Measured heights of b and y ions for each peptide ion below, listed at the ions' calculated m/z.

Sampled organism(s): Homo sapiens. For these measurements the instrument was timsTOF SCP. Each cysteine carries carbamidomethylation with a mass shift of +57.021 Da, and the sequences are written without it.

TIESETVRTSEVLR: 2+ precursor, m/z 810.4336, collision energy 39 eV
[387.271,1.00] [y3]
[603.346,0.93] [y5]
[661.304,0.52] [b6]
[704.394,0.47] [y6]
[860.495,0.56] [y7]
[916.473,0.54] [b8]
[1332.664,0.49] [b12]

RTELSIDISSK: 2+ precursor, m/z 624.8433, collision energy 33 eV
[234.145,0.35] [y2]
[321.177,0.66] [y3]
[387.199,0.30] [b3]
[434.261,0.40] [y4]
[500.283,0.25] [b4]
[549.288,0.19] [y5]
[587.315,0.39] [b5]
[700.399,0.25] [b6]
[749.404,0.34] [y7]
[815.426,1.00] [b7]
[862.488,0.15] [y8]
[928.510,0.23] [b8]
[1015.542,0.40] [b9]
[1102.574,0.19] [b10]

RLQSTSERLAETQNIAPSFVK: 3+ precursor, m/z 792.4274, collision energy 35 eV
[479.757,0.68] [b8²⁺]
[577.334,0.97] [y5]
[802.405,1.00] [b7]
[864.455,0.86] [b15²⁺]
[875.499,0.09] [y8]
[899.974,0.75] [b16²⁺]
[1065.551,0.81] [b19²⁺]
[1104.605,0.98] [y10]
[1110.087,0.71] [y20²⁺]
[1500.776,0.09] [b13]

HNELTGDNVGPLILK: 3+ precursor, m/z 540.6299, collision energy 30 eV
[252.109,0.18] [b2]
[260.197,0.16] [y2]
[298.145,0.26] [b5²⁺]
[373.281,0.20] [y3]
[381.152,0.44] [b3]
[486.365,0.12] [y4]
[490.725,0.26] [b9²⁺]
[494.236,0.39] [b4]
[583.418,0.14] [y5]
[595.283,0.23] [b5]
[624.304,0.09] [b12²⁺]
[640.439,1.00] [y6]
[652.305,0.30] [b6]
[739.508,0.18] [y7]
[767.332,0.44] [b7]
[853.551,0.08] [y8]
[881.375,0.38] [b8]
[968.578,0.11] [y9]
[1025.599,0.04] [y10]
[1037.465,0.14] [b10]
[1247.601,0.16] [b12]

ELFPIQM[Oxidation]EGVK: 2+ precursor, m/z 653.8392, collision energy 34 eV
[243.134,1.00] [b2]
[303.203,0.60] [y3]
[432.245,0.41] [y4]
[487.255,0.11] [b4]
[579.281,0.59] [y5]
[707.339,0.30] [y6]
[820.423,0.38] [y7]
[917.476,0.52] [y8]
[1064.545,0.48] [y9]

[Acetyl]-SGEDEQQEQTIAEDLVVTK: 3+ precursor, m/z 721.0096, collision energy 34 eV
[248.160,0.31] [y2]
[316.114,0.77] [b3]
[347.229,0.40] [y3]
[402.229,0.40] [y7²⁺]
[431.141,0.62] [b4]
[437.748,0.69] [y8²⁺]
[446.297,0.45] [y4]
[494.290,0.22] [y9²⁺]
[544.814,0.43] [y10²⁺]
[559.381,0.36] [y5]
[560.183,0.55] [b5]
[608.843,0.48] [y11²⁺]
[674.408,0.44] [y6]
[688.242,0.26] [b6]
[737.393,0.34] [y13²⁺]
[801.423,0.36] [y14²⁺]
[803.451,0.62] [y7]
[816.301,0.28] [b7]
[874.488,1.00] [y8]
[923.457,0.39] [y16²⁺]
[945.343,0.45] [b8]
[987.572,0.23] [y9]
[1073.402,0.10] [b9]
[1088.620,0.37] [y10]
[1174.449,0.61] [b10]
[1216.678,0.15] [y11]

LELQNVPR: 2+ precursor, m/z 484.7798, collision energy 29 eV
[243.134,0.14] [b2]
[484.277,0.18] [b4]
[485.283,0.45] [y4]
[598.320,0.21] [b5]
[613.342,0.82] [y5]
[726.426,1.00] [y6]

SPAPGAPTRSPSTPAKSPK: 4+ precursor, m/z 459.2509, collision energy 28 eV
[244.166,0.55] [y2]
[256.129,0.38] [b3]
[314.195,1.00] [y6²⁺]
[331.198,0.53] [y3]
[353.182,0.56] [b4]
[456.761,0.56] [y9²⁺]
[459.293,0.35] [y4]
[500.277,0.23] [y10²⁺]
[530.330,0.56] [y5]
[627.382,0.55] [y6]
[677.378,0.85] [y13²⁺]
[712.896,0.49] [y14²⁺]
[728.430,0.46] [y7]
[741.407,0.70] [y15²⁺]
[789.934,0.54] [y16²⁺]
[815.462,0.41] [y8]

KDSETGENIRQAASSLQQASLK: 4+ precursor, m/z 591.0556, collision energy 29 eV
[260.197,0.48] [y2]
[331.161,0.27] [b3]
[337.695,0.50] [y6²⁺]
[347.229,0.43] [y3]
[418.266,0.86] [y4]
[437.753,0.52] [y8²⁺]
[481.269,0.35] [y9²⁺]
[546.325,0.55] [y5]
[561.251,0.26] [b5]
[565.775,0.38] [b10²⁺]
[618.273,0.38] [b6]
[629.805,0.44] [b11²⁺]
[665.323,0.40] [b12²⁺]
[674.383,1.00] [y6]
[700.842,0.46] [b13²⁺]
[744.358,0.32] [b14²⁺]
[747.316,0.21] [b7]
[787.467,0.40] [y7]
[787.874,0.52] [b15²⁺]
[807.950,0.22] [y15²⁺]
[844.416,0.25] [b16²⁺]
[861.358,0.38] [b8]
[874.499,0.34] [y8]
[961.531,0.56] [y9]
[974.443,0.27] [b9]
[1059.543,0.31] [y20²⁺]
[1103.605,0.24] [y11]

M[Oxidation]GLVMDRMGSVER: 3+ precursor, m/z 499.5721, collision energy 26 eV
[318.148,0.61] [b3]
[417.716,0.53] [y7²⁺]
[475.230,0.51] [y8²⁺]
[490.262,0.45] [y4]
[540.750,1.00] [y9²⁺]
[547.283,0.29] [y5]
[590.284,0.51] [y10²⁺]
[646.826,0.05] [y11²⁺]
[675.337,0.54] [y12²⁺]
[1349.666,0.05] [y12]

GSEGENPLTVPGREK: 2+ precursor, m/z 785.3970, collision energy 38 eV
[432.257,0.53] [y3]
[460.167,0.38] [b5]
[489.278,0.36] [y4]
[574.210,0.35] [b6]
[586.331,1.00] [y5]
[685.399,0.52] [y6]
[784.347,0.61] [b8]
[786.447,0.37] [y7]
[885.395,0.57] [b9]
[899.531,0.50] [y8]
[984.463,0.21] [b10]
[996.584,0.46] [y9]
[1110.627,0.23] [y10]

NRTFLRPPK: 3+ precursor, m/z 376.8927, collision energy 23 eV
[271.151,0.43] [b2]
[341.218,0.15] [y3]
[372.199,0.29] [b3]
[394.730,1.00] [b6²⁺]
[429.763,0.41] [y7²⁺]
[443.256,0.71] [b7²⁺]
[491.783,0.30] [b8²⁺]
[497.319,0.16] [y4]
[507.814,0.39] [y8²⁺]
[519.267,0.29] [b4]
[610.404,0.29] [y5]
[632.352,0.36] [b5]
[788.453,0.03] [b6]

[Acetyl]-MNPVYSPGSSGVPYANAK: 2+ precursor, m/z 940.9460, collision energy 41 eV
[288.101,0.71] [b2]
[332.193,0.62] [y3]
[385.154,0.32] [b3]
[403.230,0.97] [y4]
[484.222,1.00] [b4]
[647.286,0.48] [b5]
[663.346,0.70] [y6]
[734.318,0.44] [b6]
[819.436,0.63] [y8]
[906.468,0.45] [y9]
[1050.521,0.54] [y11]
[1147.574,0.31] [y12]
[1234.606,0.06] [y13]